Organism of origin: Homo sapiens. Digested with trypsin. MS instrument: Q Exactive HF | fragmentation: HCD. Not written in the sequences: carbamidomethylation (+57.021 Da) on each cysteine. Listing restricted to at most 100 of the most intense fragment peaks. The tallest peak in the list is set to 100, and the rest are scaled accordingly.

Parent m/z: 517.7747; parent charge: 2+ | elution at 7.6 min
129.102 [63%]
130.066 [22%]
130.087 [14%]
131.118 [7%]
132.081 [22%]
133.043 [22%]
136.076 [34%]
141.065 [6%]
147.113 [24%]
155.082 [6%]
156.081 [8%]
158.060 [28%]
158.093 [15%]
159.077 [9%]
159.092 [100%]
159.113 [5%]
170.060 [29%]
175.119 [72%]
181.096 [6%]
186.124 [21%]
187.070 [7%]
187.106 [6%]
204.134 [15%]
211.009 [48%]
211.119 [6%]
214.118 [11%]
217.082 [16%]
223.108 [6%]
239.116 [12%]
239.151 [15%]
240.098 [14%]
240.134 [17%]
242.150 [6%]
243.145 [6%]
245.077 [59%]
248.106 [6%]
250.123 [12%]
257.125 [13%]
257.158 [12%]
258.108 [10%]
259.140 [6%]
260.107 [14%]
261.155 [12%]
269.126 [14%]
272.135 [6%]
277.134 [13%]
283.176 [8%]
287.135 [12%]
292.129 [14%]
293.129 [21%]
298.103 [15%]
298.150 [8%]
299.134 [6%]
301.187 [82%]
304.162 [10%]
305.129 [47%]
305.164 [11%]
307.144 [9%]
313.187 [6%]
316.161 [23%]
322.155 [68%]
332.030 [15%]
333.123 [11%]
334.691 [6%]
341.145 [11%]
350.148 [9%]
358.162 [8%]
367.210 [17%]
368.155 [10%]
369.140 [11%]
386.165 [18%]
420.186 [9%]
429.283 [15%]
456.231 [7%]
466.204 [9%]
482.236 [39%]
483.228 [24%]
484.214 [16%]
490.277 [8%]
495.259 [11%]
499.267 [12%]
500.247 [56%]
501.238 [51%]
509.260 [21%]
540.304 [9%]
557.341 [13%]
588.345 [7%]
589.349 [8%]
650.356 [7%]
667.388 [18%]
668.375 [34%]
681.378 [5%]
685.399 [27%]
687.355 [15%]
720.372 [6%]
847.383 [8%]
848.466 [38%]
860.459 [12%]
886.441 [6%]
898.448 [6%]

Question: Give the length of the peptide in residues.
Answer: Residues: 8.

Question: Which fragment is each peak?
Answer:
* 159.092 = W immonium
* 301.187 = y(3)
* 322.155 = a(2)
* 129.102 = y(1)-H2O
* 848.466 = y(7)
* 136.076 = Y immonium
* 668.375 = y(6)-NH3
* 685.399 = y(6)
* 147.113 = y(1)
* 186.124 = y(2)-H2O
* 509.260 = prec-NH3^2
* 204.134 = y(2)
* 429.283 = y(4)
* 130.087 = y(1)-NH3
* 557.341 = y(5)
* 420.186 = internal YQQ
* 350.148 = b(2)
* 283.176 = y(3)-H2O
* 187.106 = y(2)-NH3
* 334.691 = y(6)-NH3^2

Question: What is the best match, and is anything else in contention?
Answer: WYQQKPGK (confident)

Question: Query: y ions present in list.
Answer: y1, y2, y3, y4, y5, y6 and y7.

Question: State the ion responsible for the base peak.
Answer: m/z 159.092 is assigned as W immonium, that is, the immonium ion of tryptophan.